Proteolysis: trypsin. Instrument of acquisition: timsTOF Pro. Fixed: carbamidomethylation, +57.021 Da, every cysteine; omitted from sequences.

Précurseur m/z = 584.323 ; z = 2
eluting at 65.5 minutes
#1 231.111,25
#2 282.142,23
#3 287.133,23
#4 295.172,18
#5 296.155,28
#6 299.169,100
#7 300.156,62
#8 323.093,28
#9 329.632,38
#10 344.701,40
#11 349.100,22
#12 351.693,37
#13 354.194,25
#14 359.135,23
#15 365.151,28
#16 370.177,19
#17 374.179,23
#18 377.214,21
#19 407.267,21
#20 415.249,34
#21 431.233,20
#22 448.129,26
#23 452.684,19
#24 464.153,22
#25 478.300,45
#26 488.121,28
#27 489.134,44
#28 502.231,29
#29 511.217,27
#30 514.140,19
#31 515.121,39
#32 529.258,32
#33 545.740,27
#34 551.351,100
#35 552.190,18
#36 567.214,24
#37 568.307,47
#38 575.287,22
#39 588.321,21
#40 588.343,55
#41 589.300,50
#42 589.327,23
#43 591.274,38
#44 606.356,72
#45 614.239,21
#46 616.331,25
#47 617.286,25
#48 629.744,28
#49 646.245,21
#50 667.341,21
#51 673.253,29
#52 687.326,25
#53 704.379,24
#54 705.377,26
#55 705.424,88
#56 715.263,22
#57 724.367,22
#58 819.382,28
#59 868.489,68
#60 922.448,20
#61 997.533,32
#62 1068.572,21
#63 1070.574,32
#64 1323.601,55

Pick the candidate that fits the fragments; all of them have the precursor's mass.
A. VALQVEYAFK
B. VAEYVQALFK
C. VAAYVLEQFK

B = VAEYVQALFK. The b and y ion matches total 2 for A, 8 for B and 2 for C.

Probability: 0.99
Annotation: 282.142 (b3-H2O), 295.172 (y5-NH3++), 299.169 (internal VQA), 300.156 (b3), 344.701 (y6-NH3++), 407.267 (y3), 478.300 (y4), 589.327 (y5-NH3), 606.356 (y5), 705.424 (y6), 868.489 (y7), 997.533 (y8), 1068.572 (y9)